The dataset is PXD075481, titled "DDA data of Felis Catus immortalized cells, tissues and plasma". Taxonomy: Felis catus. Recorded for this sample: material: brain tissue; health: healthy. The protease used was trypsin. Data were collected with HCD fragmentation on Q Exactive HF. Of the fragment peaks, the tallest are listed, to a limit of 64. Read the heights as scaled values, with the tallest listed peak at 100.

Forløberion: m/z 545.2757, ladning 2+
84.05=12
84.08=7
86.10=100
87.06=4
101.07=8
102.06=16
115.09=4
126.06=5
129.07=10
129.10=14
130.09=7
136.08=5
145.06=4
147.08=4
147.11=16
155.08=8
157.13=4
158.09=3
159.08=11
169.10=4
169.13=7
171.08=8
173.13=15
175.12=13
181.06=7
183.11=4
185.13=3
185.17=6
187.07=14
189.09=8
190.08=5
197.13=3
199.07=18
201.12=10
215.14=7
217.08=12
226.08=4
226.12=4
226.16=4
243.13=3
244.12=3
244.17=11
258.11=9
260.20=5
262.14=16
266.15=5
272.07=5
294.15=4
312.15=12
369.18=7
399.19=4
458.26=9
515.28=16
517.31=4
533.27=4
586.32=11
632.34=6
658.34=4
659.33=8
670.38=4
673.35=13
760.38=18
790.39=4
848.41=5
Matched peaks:
m/z 86.10: immonium L/I
m/z 199.07: b2-H2O
m/z 760.38: y8
m/z 262.14: y2
m/z 515.28: y5
m/z 102.06: a1
m/z 147.11: y1
m/z 173.13: SL-CO internal
m/z 129.10: y1-H2O
m/z 673.35: y7
m/z 312.15: b3-H2O
m/z 84.05: immonium E-H2O
m/z 217.08: b2
m/z 159.08: SA internal
m/z 586.32: y6
m/z 129.07: AG internal
m/z 201.12: SL internal
m/z 458.26: y4
m/z 189.09: a2
m/z 101.07: AG-CO internal
m/z 155.08: GP internal
m/z 130.09: y1-NH3
m/z 84.08: immonium K-NH3
m/z 369.18: GPVD internal
m/z 169.13: PV-CO internal
m/z 183.11: SL-H2O internal
m/z 226.12: AGP internal
m/z 399.19: b4-H2O
m/z 197.13: PV internal
Suggested sequence: ESLSSAGPVDK
ID confidence: near certain, 99%
Elemental formula: C45H76N12O19; Monoisotopic mass: 1088.5350 Da; Precursor mass error: +1.7 ppm; Intensity explained: 67%; Bond coverage: 8 of 10; From protein: MAP7 domain containing 1 (MAP7D1, A0ABI7YBN2); Residues: 518-528; Species: Felis catus; Precursor neutral mass: 1088.537 Da; Residues the ladder does not order: E1-S2, P8-V9